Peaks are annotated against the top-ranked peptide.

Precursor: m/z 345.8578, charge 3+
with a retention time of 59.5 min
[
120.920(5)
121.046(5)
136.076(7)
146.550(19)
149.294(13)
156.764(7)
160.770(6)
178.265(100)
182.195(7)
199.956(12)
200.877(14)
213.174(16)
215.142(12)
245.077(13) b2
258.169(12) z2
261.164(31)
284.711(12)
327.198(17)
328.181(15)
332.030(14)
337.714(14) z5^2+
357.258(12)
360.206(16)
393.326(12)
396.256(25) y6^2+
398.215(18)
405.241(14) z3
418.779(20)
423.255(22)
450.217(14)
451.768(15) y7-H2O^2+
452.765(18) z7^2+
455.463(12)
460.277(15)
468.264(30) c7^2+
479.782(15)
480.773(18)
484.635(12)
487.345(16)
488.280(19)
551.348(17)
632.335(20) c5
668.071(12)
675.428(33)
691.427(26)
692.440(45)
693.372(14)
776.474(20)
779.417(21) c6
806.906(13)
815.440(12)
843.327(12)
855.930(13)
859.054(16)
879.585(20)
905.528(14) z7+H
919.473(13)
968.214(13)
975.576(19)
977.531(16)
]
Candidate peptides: {"DETRIFRV": 0.99}
PTMs: none; Molecular formula: C45H74N14O14; Calculated monoisotopic mass: 1034.5509 Da; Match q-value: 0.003; Protein match: Mitogen-activated protein kinase kinase kinase kinase 2 (MAP4K2, Q12851); Residues: 780-787; Organism: Homo sapiens; Neutral mass: 1034.552 Da; Order not shown by the fragments: R4-I5

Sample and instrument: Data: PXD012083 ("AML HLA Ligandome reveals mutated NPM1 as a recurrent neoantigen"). The sample analysed here came from Homo sapiens. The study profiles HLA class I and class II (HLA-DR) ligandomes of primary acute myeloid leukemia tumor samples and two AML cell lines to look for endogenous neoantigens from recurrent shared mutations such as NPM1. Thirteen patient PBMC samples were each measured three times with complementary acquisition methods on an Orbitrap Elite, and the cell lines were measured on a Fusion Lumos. Experimental condition: clinical group: acute myeloid leukemia; extract: HLA-bound peptides (immunoprecipitation). The spectra come from peptides that were not subjected to protease digestion. Method used for fragmentation: EThcD.